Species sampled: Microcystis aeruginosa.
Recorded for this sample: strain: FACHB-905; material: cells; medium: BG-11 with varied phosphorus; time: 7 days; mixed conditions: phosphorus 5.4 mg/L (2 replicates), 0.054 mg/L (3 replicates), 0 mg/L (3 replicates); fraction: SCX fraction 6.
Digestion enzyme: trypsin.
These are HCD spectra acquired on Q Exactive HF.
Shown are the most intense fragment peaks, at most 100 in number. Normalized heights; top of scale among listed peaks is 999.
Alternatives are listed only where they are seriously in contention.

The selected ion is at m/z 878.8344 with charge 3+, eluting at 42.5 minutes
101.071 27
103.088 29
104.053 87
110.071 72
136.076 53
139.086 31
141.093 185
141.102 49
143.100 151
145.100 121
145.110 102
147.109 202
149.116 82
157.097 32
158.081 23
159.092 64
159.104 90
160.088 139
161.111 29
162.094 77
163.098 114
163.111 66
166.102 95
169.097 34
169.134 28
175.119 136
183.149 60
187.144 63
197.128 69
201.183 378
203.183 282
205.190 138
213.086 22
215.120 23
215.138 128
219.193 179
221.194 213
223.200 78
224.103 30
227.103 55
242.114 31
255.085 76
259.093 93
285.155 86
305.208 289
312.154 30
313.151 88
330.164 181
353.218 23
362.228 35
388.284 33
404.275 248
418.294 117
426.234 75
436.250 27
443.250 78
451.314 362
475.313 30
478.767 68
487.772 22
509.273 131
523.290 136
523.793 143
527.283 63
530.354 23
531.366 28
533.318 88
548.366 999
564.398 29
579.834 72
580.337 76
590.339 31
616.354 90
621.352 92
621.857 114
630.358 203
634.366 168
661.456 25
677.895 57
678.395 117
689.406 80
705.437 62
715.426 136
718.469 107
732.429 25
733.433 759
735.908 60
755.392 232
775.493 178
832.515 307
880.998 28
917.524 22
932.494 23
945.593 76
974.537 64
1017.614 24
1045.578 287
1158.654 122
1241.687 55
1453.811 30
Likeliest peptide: (itraq8)-VETVPSGALTLDMALGGGLPK(itraq8)
Estimated confidence: 99%
Theoretical neutral mass: 2633.4923 Da
Precursor mass error: -4.2 ppm
Explained intensity: 45%
Bond coverage: 15 of 20
Protein's organism: Microcystis aeruginosa
Order not shown by the fragments: P5-S6, T10-A14
Matched peaks: Imm-M = 104.053 | int. LGGG = 285.155 | whole tag = 305.208 | int. ETV-H2O = 312.154 | int. PSGA = 313.151 | int. ETV = 330.164 | b1 = 404.275 | int. PSGAL = 426.234 | int. LTLD = 443.250 | y1 = 451.314 | y2-H2O = 530.354 | b2 = 533.318 | y2 = 548.366 | b3-H2O = 616.354 | b3 = 634.366 | y3 = 661.456 | a4 = 705.437 | b4-H2O = 715.426 | y4 = 718.469 | b4 = 733.433 | y5 = 775.493 | y6 = 832.515 | b6 = 917.524 | y7 = 945.593 | b7 = 974.537 | b8 = 1045.578 | b9 = 1158.654 | b10-H2O = 1241.687